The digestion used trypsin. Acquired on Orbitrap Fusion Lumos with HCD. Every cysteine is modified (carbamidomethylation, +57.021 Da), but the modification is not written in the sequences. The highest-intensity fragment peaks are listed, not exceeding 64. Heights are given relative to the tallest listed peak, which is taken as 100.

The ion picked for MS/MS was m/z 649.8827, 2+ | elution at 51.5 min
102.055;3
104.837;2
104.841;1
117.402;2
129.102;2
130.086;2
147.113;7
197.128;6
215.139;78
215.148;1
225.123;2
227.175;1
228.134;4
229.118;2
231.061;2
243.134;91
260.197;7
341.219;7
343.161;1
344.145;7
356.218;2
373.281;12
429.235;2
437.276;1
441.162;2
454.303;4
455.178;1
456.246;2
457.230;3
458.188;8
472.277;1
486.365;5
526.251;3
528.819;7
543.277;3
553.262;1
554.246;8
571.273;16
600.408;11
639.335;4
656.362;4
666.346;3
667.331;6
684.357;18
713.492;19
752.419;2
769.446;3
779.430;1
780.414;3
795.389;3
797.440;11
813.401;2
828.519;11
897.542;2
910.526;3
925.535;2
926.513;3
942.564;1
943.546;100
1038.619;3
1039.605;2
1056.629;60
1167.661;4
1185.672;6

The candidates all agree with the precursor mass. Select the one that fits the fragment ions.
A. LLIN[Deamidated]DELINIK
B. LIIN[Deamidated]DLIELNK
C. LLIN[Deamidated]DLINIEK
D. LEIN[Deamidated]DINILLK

Result: D, LEIN[Deamidated]DINILLK.

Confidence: confident
Annotation: y8 at 943.546; b2 at 243.134; a2 at 215.139; y9 at 1056.629; y6 at 713.492; y3 at 373.281; y5 at 600.408; y7 at 828.519; internal N[Deamidated]DIN at 458.188; y9²⁺ at 528.819; internal IN[Deamidated]D at 344.145; internal INI at 341.219; y1 at 147.113; y2 at 260.197; y10 at 1185.672; y4 at 486.365; y10-H2O at 1167.661; internal INIL at 454.303; internal IN at 228.134; imm E at 102.055; y8-NH3 at 926.513; y9-H2O at 1038.619; b7-H2O at 795.389; internal IN[Deamidated]DI at 457.230; y1-H2O at 129.102; b3 at 356.218; y8-H2O at 925.535; y1-NH3 at 130.086; internal N[Deamidated]D at 231.061; internal DINI at 456.246; internal IN[Deamidated] at 229.118; y9-NH3 at 1039.605; b2-H2O at 225.123; b7 at 813.401; y8²⁺ at 472.277; internal DIN at 343.161; internal IL at 227.175